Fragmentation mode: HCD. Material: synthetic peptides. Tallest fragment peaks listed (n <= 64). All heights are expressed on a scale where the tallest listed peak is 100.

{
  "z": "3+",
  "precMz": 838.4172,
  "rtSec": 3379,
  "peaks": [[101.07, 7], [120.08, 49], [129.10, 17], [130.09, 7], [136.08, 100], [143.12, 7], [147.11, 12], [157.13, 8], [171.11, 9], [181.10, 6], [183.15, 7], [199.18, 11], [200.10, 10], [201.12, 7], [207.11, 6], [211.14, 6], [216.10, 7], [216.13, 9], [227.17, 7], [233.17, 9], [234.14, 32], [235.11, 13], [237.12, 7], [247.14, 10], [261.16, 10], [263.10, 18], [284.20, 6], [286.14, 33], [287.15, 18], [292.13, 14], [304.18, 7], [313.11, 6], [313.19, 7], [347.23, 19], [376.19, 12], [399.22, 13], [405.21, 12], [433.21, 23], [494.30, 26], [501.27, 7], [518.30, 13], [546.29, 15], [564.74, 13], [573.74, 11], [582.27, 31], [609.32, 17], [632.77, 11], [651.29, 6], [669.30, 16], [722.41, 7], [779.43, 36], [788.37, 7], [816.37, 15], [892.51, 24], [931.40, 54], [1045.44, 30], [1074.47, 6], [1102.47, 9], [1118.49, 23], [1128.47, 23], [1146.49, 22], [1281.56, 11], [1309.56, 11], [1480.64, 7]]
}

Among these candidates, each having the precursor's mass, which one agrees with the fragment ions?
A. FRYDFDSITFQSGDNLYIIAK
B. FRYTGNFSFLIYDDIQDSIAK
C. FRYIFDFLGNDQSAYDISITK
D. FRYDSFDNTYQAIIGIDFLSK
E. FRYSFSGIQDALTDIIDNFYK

D
Match counts for b and y ions: 4 for A, 2 for B, 2 for C, 17 for D and 3 for E.

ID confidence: almost certain
Annotation:
Imm-Q	101.07
Imm-F	120.08
y1-H2O	129.10
y1-NH3	130.09
Imm-Y	136.08
internal-IG-CO	143.12
y1	147.11
internal-IG	171.11
internal-II-CO	199.18
internal-QA	200.10
internal-LS	201.12
internal-SF-CO	207.11
internal-NT	216.10
y2-H2O	216.13
internal-II	227.17
internal-FL-CO	233.17
y2	234.14
internal-SF	235.11
internal-FL	261.16
internal-FD	263.10
internal-IIG	284.20
internal-GID	286.14
b2-NH3	287.15
internal-YQ	292.13
b2	304.18
internal-QAI	313.19
y3	347.23
internal-IDF	376.19
internal-IGID	399.22
internal-GIDF	433.21
y4	494.30
b9-H2O++	564.74
b9++	573.74
b4	582.27
y5	609.32
b5-H2O	651.29
b5	669.30
y6	722.41
y7	779.43
a6	788.37
b6	816.37
y8	892.51
b7	931.40
b8	1045.44
a9	1118.49
b9-H2O	1128.47
b9	1146.49
a10	1281.56
b10	1309.56